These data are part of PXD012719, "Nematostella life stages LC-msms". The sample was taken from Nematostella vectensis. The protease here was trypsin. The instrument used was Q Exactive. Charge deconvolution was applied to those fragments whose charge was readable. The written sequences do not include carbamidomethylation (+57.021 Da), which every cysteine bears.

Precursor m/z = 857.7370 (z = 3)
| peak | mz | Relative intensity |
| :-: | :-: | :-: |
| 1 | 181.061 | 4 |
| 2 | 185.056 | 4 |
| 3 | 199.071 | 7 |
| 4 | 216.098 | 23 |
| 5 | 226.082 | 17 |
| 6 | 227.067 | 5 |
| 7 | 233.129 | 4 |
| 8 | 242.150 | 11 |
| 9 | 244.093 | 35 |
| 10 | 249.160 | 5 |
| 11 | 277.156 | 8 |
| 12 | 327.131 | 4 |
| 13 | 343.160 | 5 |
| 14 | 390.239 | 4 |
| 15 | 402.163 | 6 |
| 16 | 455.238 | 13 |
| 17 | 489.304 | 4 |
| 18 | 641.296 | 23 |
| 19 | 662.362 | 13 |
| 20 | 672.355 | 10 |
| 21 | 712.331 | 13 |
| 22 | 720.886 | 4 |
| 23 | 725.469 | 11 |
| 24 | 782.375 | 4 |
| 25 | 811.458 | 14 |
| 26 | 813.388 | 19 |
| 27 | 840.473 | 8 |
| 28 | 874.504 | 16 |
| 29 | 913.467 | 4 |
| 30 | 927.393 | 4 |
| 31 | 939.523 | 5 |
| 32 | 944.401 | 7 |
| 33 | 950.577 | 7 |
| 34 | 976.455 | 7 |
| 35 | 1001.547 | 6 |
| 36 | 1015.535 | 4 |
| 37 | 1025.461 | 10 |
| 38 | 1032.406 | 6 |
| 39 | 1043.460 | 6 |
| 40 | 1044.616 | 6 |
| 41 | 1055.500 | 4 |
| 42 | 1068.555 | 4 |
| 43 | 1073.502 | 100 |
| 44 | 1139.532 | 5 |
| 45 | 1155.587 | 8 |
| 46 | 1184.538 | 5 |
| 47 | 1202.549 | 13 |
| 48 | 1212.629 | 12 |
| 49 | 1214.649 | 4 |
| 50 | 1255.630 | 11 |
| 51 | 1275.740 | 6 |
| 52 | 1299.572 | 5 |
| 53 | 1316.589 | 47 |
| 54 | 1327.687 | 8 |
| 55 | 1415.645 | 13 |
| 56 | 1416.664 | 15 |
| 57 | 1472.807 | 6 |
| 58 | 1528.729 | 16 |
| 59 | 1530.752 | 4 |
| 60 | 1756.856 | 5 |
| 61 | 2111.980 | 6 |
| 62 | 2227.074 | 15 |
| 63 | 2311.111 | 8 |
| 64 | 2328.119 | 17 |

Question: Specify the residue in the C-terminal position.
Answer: K = lysine.

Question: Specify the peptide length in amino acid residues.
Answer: It has 26 residues.

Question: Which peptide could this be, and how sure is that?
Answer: NETGGGEGIEVLVNEPYTAGEGGHGK
Confidence: near certain, 99%
Other possibilities: none

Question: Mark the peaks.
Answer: a2 at 216.10, b2-H2O at 226.08, b2-NH3 at 227.07, b2 at 244.09, b3-H2O at 327.13, internal VNE at 343.16, b4 at 402.16, y5 at 455.24, y7 at 641.30, y8 at 712.33, y9 at 813.39, b10 at 944.40, y10 at 976.46, b11-H2O at 1025.46, b11 at 1043.46, y11-H2O at 1055.50, y11 at 1073.50, b12-NH3 at 1139.53, b24(2+) at 1184.54, y12 at 1202.55, b13 at 1255.63, y13-NH3 at 1299.57, y13 at 1316.59, y14 at 1415.65, y15 at 1528.73, y17 at 1756.86, y23 at 2227.07, y24-NH3 at 2311.11, y24 at 2328.12

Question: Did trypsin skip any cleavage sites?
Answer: No missed cleavages.